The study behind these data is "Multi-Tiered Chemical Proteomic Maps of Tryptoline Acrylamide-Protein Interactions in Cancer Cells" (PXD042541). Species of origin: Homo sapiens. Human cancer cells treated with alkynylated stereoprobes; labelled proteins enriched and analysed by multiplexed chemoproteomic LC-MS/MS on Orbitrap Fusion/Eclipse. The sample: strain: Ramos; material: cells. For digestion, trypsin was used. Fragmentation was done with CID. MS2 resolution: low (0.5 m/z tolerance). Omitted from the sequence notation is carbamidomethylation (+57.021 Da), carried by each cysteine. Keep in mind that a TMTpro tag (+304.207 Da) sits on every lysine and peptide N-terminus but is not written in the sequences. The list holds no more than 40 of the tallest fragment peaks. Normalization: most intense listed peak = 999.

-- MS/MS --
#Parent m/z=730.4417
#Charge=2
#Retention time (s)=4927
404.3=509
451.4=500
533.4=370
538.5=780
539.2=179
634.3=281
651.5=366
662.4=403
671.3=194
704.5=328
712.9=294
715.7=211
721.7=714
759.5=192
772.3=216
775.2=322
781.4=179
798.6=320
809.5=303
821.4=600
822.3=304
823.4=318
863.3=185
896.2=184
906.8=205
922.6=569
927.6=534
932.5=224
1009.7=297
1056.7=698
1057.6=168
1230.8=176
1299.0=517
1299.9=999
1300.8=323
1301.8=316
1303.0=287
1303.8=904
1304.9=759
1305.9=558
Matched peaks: 404.3 = b1; 451.4 = y1; 533.4 = b2; 538.5 = y2; 634.3 = a3; 651.5 = y3; 662.4 = b3; 721.7 = prec-H2O 2+; 798.6 = y4; 809.5 = b4; 922.6 = b5; 927.6 = y5; 1009.7 = b6; 1056.7 = y6; 1057.6 = y6 M+1
Call: VEEFLSK
ID confidence: secure, 99%
Modifications: only the fixed ones
Molecular formula: C55[13C]14H112N10[15N]4O19
Calculated mass: 1458.8579 Da
Intensity explained: 43%
Protein match: Protein DBF4 homolog A (DBF4, Q9UBU7)
Position in protein: 75-81
Protein's organism: Homo sapiens
Precursor neutral mass: 1458.869 Da
Order taken from the database: none